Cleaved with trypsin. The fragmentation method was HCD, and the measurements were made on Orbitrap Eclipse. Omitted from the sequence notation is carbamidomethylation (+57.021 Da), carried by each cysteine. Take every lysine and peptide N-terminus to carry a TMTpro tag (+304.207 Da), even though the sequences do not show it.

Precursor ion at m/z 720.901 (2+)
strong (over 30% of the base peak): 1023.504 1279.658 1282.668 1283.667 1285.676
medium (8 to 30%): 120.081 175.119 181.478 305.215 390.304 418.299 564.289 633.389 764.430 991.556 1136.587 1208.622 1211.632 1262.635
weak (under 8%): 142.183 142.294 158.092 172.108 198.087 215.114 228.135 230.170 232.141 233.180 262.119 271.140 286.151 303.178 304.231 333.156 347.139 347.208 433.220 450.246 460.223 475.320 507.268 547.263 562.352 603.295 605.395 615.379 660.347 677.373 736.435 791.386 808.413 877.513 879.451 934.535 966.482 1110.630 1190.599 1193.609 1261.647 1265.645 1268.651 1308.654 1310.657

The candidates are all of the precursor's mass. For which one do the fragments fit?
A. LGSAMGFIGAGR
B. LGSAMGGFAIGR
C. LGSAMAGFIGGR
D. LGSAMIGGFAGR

Selected: D, LGSAMIGGFAGR. Match counts for b and y ions: 13 for A, 12 for B, 12 for C and 19 for D.

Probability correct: 0.99
Peak identities: imm F 120.081, y1-NH3 158.092, y1 175.119, y2-NH3 215.114, IGG internal 228.135, y2 232.141, GGF internal 262.119, y3-NH3 286.151, y3 303.178, whole tag 305.215, GGFA internal 333.156, GSAM internal 347.139, a1 390.304, b1 418.299, y4-NH3 433.220, y4 450.246, b2 475.320, y5 507.268, y6-NH3 547.263, b3 562.352, y6 564.289, a4 605.395, b4-H2O 615.379, b4 633.389, y7-NH3 660.347, y7 677.373, a5 736.435, b5 764.430, y8-NH3 791.386, y8 808.413, b6 877.513, y9 879.451, b7 934.535, y10 966.482, b8 991.556, y11 1023.504